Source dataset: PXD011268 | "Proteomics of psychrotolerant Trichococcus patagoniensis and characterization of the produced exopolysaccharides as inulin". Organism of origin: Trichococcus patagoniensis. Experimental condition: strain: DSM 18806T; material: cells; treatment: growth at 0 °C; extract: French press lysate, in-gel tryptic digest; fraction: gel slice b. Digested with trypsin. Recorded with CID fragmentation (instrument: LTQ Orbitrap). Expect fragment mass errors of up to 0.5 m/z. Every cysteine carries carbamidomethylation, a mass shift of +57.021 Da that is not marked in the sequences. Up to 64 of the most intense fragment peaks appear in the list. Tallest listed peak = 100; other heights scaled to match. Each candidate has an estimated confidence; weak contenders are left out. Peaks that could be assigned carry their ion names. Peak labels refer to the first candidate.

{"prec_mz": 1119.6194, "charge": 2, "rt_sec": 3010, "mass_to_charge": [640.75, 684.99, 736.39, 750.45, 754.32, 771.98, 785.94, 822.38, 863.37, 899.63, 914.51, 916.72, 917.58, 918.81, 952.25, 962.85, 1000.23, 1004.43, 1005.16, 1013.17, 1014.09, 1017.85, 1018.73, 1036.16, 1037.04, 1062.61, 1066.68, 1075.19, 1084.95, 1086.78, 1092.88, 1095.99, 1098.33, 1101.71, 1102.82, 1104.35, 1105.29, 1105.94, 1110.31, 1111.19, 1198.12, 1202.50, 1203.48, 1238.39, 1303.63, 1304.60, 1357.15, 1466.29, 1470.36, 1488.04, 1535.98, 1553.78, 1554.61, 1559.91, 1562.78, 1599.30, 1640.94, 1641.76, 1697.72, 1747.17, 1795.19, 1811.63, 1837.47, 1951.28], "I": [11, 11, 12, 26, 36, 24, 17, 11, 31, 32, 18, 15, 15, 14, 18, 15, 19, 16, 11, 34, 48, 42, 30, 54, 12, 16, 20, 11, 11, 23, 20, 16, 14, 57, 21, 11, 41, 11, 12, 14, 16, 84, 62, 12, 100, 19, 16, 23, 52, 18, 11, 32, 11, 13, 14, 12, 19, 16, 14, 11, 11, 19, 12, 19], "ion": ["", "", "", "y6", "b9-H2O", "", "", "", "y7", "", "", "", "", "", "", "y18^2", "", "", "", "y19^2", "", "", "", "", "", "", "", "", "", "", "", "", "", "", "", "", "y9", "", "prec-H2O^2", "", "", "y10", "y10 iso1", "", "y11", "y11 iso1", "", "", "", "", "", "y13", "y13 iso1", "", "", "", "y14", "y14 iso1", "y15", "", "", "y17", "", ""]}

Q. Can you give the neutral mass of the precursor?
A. Subtract 1.00728 from the m/z and multiply the result by 2: 2237.224 Da.

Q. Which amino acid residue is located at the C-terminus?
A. Arginine (R)

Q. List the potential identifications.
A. IVTIGGGSSYTPELIEGYILR
Match confidence: firm

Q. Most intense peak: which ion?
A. m/z 1303.63 = y11; the last 11 residues (TPELIEGYILR), charge 1+.

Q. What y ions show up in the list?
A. y6, y7, y9, y10, y11, y13, y14, y15, y17, y18 and y19.

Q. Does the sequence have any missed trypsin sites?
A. No, none.

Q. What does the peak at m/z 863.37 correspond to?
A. Ion y7 is the peak at m/z 863.37: the last 7 residues (IEGYILR), charge 1+.